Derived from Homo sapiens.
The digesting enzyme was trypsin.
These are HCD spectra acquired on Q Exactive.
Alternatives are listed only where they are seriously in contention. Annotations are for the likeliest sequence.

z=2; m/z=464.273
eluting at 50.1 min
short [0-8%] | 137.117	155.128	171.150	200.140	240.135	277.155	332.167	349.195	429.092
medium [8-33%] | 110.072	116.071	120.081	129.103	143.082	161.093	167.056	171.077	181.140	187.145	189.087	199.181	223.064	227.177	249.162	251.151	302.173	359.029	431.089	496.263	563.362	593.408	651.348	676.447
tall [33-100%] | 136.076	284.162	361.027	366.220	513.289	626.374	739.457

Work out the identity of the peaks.
513.289: y4 | 626.374: y5 | 284.162: b3-H2O | 739.457: y6 | 366.220: y3 | 181.140: y1 | 120.081: imm(F) | 189.087: b2 | 161.093: a2 | 199.181: internal-LL-CO | 171.077: b2-H2O | 302.173: b3 | 227.177: internal-LL | 496.263: y4-NH3 | 349.195: y3-NH3

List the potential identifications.
STLLFGQR[+6.0201], 99%

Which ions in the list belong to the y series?
y1, y3, y4, y5 and y6.